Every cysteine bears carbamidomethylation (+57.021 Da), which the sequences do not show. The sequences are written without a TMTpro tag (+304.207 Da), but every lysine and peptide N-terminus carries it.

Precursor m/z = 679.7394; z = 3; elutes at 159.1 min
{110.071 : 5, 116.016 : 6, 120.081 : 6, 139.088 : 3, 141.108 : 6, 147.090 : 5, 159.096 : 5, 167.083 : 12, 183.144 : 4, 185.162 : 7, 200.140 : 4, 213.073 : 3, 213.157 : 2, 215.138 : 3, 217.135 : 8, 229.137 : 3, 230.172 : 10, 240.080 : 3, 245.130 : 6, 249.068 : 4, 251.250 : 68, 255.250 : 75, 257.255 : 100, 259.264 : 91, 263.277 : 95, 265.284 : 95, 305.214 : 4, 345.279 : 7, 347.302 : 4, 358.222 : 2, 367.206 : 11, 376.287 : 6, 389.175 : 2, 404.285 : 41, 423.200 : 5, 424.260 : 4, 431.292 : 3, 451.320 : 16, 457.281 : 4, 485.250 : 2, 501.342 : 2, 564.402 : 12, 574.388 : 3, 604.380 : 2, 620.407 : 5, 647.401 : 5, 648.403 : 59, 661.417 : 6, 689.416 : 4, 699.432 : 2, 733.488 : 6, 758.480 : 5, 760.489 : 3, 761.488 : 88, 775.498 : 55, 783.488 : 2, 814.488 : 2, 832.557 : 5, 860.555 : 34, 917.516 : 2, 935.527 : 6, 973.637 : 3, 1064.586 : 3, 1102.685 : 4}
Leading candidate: VPFLVLECPNLK [99%]
Calculated monoisotopic mass: 2036.1990 Da
Cleavages seen: 10 of 11
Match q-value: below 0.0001
Neutral mass: 2036.196 Da
Ions assigned:
| m/z | ion |
|---|---|
| 120.081 | immonium F |
| 305.214 | whole tag |
| 376.287 | a1 |
| 404.285 | b1 |
| 451.320 | y1 |
| 457.281 | internal PFLV |
| 501.342 | b2 |
| 564.402 | y2 |
| 620.407 | a3 |
| 648.403 | b3 |
| 661.417 | y3-NH3 |
| 733.488 | a4 |
| 758.480 | y4-NH3 |
| 761.488 | b4 |
| 775.498 | y4 |
| 832.557 | a5 |
| 860.555 | b5 |
| 935.527 | y5 |
| 973.637 | b6 |
| 1064.586 | y6 |
| 1102.685 | b7 |

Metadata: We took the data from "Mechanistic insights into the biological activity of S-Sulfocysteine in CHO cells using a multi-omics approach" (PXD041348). Sample organism: Cricetulus griseus. Protease for the digest: trypsin. The peptides were measured on timsTOF Pro.